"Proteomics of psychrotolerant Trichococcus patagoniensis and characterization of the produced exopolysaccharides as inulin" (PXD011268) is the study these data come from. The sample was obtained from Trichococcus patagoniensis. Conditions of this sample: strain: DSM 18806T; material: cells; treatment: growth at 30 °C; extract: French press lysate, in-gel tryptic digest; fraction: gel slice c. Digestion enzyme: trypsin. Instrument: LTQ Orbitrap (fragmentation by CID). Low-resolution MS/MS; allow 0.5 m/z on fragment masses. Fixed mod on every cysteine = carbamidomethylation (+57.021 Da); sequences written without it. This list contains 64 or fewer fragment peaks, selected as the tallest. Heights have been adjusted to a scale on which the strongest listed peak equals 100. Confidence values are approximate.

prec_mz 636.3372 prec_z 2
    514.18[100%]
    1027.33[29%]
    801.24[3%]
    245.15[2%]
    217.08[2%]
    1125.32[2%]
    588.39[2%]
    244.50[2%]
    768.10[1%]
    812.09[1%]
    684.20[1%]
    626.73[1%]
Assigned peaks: 801.24 is y7 | 1027.33 is y9 +PE | 514.18 is y9^2+ | 245.15 is b2 +ML | 684.20 is b6 | 1125.32 is b10
Proposed peptides: {"MLPENVQAEIK": 0.99}
Modified residues: none | Precursor error: +0.6 ppm | Intensity explained: 94% | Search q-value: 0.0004 | Species: Trichococcus patagoniensis | Order not fixed by the main ion series: M1-L2, P3-E4, N5-V6, Q7-I10